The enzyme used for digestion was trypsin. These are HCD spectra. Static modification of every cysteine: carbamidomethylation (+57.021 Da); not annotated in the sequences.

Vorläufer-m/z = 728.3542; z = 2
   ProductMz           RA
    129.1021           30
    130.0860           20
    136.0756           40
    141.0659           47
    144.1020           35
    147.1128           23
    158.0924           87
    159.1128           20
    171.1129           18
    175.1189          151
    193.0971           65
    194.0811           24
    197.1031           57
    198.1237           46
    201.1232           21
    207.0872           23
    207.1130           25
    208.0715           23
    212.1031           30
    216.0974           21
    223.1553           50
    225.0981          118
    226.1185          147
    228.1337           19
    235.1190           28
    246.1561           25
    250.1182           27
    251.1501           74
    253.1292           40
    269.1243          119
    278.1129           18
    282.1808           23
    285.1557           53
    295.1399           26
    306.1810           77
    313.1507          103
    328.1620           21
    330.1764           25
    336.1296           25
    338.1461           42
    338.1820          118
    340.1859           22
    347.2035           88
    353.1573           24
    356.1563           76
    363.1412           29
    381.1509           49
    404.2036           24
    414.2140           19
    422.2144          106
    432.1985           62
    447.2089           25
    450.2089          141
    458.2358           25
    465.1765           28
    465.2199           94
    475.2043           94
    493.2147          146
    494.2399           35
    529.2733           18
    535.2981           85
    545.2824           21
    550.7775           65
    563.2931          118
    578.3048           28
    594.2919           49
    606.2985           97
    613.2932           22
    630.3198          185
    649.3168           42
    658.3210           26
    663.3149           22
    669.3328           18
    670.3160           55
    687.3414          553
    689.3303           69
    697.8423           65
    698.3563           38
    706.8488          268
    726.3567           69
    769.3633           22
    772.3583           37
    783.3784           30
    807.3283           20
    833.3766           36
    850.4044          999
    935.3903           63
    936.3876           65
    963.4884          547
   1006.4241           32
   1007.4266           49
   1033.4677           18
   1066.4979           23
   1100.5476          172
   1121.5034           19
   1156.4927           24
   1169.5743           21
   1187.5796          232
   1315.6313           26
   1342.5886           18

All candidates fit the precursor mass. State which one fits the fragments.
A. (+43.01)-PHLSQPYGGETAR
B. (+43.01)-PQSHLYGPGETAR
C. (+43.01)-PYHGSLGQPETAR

Select B ((+43.01)-PQSHLYGPGETAR).

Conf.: high, 99%
Identified fragments:
175.12 y1
246.16 y2
347.20 y3
630.32 y6
687.34 y7
850.40 y8
963.49 y9
1100.55 y10
550.78 y10^2+
1187.58 y11
594.29 y11^2+
1315.63 y12
658.32 y12^2+
141.07 b1
269.12 b2
356.16 b3
493.21 b4
606.30 b5
769.36 b6
158.09 y1-NH3
330.18 y3-NH3
458.24 y4-H2O
613.29 y6-NH3
669.33 y7-H2O
670.32 y7-NH3
833.38 y8-NH3
1169.57 y11-H2O
649.32 y12-H2O^2+
338.15 b3-H2O
475.20 b4-H2O
328.16 a3
465.22 a4
578.30 a5
197.10 internal SH-CO
207.09 internal SH-H2O
212.10 internal GPG
216.10 internal QS
223.16 internal HL-CO
225.10 internal SH
251.15 internal HL
338.18 internal SHL
353.16 internal QSH
414.21 internal HLY
136.08 imm. Y